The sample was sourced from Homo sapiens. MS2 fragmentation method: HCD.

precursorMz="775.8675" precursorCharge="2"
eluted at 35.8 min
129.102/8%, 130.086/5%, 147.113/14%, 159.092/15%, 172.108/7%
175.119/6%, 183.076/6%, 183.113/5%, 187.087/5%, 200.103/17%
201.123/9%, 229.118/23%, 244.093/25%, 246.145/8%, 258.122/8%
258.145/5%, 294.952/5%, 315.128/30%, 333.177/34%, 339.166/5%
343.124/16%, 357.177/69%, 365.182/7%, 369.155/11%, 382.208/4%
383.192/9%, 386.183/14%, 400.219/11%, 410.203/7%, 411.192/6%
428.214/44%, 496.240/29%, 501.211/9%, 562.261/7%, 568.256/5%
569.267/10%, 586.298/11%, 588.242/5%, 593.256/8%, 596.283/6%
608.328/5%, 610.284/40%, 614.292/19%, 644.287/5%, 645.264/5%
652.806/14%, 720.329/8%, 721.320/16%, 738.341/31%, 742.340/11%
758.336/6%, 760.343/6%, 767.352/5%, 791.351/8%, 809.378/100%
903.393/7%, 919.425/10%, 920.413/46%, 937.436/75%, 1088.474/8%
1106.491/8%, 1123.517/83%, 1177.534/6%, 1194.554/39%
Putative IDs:
#1 LDQAWQAQNYGEK (99%)
Elemental formula: C68H99N19O23; Error: +2.8 ppm; Intensity explained: 85%; Cleavages seen: 10 of 12; Protein: Outer dynein arm-docking complex subunit 4 (ODAD4, Q96NG3); Location: 410-422; Species: Homo sapiens
Ion assignments: y1-H2O at 129.10, y1-NH3 at 130.09, y1 at 147.11, immonium W at 159.09, int QA-CO at 172.11, int QA at 200.10, a2 at 201.12, b2 at 229.12, int DQ at 244.09, int AW at 258.12, y2-H2O at 258.15, int DQA at 315.13, y3 at 333.18, b3-H2O at 339.17, b3 at 357.18, int QAW at 386.18, a4 at 400.22, b4-H2O at 410.20, b4-NH3 at 411.19, b4 at 428.21, y4 at 496.24, int DQAW at 501.21, y9 2+ at 562.26, a5 at 586.30, y5-NH3 at 593.26, b5-H2O at 596.28, y5 at 610.28, b5 at 614.29, y11-H2O 2+ at 652.81, y6-H2O at 720.33, y6-NH3 at 721.32, y6 at 738.34, prec-NH3 2+ at 767.35, y7 at 809.38, y8-H2O at 919.43, y8-NH3 at 920.41, y8 at 937.44, y9-NH3 at 1106.49, y9 at 1123.52, y10-NH3 at 1177.53, y10 at 1194.55